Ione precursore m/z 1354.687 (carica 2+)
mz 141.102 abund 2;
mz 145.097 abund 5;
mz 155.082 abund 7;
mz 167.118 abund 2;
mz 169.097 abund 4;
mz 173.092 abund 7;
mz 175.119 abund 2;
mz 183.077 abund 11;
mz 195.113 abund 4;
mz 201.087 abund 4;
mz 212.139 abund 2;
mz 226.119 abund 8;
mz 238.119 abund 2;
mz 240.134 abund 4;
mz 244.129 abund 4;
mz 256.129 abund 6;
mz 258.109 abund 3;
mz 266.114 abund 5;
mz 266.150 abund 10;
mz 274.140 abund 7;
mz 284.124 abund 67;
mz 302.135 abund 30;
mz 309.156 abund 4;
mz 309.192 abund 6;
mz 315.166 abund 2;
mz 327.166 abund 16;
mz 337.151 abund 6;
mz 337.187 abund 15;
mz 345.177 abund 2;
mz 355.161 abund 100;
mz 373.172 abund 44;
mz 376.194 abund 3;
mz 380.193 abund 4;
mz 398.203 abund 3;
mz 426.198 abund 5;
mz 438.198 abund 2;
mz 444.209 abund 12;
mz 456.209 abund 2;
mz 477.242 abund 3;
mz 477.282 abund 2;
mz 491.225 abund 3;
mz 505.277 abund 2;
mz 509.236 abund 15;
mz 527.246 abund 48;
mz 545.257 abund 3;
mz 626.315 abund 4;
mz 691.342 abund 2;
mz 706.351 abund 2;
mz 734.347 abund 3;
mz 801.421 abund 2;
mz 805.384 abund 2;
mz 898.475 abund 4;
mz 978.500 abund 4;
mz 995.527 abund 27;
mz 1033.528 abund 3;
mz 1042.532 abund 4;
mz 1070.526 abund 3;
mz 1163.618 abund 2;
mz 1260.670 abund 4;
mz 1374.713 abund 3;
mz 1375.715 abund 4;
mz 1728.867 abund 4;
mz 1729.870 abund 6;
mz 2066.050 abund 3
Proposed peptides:
- [Acetyl]-SATAATVPPAAPAGEGGPPAPPPNLTSNR (confidence 0.99)
Calculated mass: 2707.3566 Da; Bonds covered: 15 of 28; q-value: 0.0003; Source protein: Vesicle-associated membrane protein 2 (Vamp2, P63045); Position in protein: 2-30; Measured neutral mass: 2707.359 Da
Marked peaks: 141.102 internal PA-CO, 155.082 internal GP, 167.118 internal PP-CO, 169.097 internal PA, 173.092 a2, 175.119 y1, 183.077 b2-H2O, 195.113 internal PP, 201.087 b2, 226.119 internal PAG, 240.134 internal PAA, 244.129 internal ATA, 258.109 internal AGE, 266.150 internal PPA, 274.140 a3, 284.124 b3-H2O, 302.135 b3, 309.156 internal PPN, 315.166 internal ATAA, 337.187 internal PPAA, 345.177 a4, 355.161 b4-H2O, 373.172 b4, 376.194 y3, 426.198 b5-H2O, 444.209 b5, 477.242 y4, 505.277 internal PPAAPA, 527.246 b6-H2O, 545.257 b6, 626.315 b7-H2O, 801.421 y7, 898.475 y8, 978.500 y9-NH3, 995.527 y9, 1163.618 y11, 1260.670 y12, 1374.713 y14, 1375.715 y14 iso1, 1728.867 y18, 1729.870 y18 iso1

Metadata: The sample was prepared from Rattus norvegicus. Sample conditions: material: whole brain. Enzymatic digestion was performed using trypsin. Mass spectrometer: Orbitrap Fusion. Fragmentation method: HCD.